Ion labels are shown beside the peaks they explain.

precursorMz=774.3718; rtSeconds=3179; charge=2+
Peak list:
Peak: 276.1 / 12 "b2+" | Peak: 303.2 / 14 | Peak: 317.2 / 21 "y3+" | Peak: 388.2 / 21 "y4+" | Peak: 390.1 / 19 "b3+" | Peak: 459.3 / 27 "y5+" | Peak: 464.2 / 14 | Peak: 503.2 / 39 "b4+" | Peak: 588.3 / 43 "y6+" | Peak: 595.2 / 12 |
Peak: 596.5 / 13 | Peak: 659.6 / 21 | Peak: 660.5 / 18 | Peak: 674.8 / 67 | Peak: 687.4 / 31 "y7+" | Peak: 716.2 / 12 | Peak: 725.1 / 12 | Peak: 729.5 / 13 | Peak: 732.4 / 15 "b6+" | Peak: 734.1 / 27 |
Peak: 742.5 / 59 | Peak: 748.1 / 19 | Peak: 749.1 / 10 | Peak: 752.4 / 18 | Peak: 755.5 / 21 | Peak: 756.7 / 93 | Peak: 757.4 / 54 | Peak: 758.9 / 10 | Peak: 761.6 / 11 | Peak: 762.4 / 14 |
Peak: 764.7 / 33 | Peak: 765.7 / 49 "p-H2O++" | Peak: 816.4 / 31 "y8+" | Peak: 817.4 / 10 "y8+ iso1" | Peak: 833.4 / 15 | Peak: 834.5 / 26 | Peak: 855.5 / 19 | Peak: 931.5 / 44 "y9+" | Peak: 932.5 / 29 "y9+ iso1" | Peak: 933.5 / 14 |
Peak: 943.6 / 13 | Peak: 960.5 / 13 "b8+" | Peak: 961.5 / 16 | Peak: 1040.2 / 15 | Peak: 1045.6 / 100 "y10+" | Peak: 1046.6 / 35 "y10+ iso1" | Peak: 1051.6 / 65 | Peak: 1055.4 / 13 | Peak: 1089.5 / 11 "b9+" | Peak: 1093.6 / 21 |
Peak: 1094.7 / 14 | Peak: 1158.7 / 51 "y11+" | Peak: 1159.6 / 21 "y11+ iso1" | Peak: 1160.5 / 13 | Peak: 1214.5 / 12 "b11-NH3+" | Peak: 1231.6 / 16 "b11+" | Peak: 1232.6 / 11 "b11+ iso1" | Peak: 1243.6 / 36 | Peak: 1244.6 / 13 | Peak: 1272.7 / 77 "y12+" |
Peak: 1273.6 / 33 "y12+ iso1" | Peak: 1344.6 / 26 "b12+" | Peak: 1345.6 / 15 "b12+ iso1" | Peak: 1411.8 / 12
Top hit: M[+15.9949]QNLNDEVEAALGK [confident, 99%]
Chemical formula: C63H106N18O25S
Calculated mass: 1546.7297 Da
Error: -0.4 ppm
Explained intensity: 48%
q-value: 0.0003
Measured neutral mass: 1546.729 Da
Order not shown by the fragments: M1-Q2, G13-K14

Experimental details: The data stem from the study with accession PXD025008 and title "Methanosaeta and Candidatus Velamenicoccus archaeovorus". Conditions of this sample: run type: fraction series; organism: Methanosaeta and Candidatus Velamenicoccus archaeovorus (enrichment culture); material: cells; medium: methanogenic medium with limonene as carbon source; fraction: gel slice 10. Proteolysis was carried out with trypsin. The fragmentation method was CID, and the measurements were made on LTQ Orbitrap Velos. The fragment scans are low resolution (about ±0.5 m/z).